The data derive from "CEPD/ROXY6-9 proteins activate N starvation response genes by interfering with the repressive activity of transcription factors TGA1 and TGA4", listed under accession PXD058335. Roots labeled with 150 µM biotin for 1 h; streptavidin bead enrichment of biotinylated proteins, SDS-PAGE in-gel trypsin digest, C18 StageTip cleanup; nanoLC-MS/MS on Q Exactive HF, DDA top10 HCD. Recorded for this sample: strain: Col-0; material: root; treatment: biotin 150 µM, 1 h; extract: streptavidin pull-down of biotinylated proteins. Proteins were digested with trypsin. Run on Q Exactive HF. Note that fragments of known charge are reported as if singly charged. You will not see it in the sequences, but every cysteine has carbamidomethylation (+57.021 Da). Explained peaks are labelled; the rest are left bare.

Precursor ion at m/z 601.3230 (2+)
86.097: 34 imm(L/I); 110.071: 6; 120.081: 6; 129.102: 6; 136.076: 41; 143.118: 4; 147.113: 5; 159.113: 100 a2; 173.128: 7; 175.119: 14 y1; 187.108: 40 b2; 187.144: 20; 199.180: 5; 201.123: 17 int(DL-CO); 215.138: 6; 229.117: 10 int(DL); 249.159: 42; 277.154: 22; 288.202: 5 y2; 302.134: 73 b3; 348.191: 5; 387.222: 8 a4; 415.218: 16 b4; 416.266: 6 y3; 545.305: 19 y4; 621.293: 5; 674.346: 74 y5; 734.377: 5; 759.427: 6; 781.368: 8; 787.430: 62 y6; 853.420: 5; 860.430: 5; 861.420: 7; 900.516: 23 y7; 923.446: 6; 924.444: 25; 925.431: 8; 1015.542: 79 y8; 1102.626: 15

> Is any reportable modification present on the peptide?
No modifications to list.

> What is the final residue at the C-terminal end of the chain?
Residue: arginine (R).

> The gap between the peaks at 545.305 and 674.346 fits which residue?
For a gap of 129.041, the match is glutamate (E), with residue mass 129.043.

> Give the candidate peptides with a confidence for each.
SVDLIEEQIR (99%)

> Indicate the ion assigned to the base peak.
m/z: 159.113 | Ion: a2 | Description: the first 2 residues (SV), charge 1+, minus CO

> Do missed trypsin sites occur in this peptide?
Zero missed sites.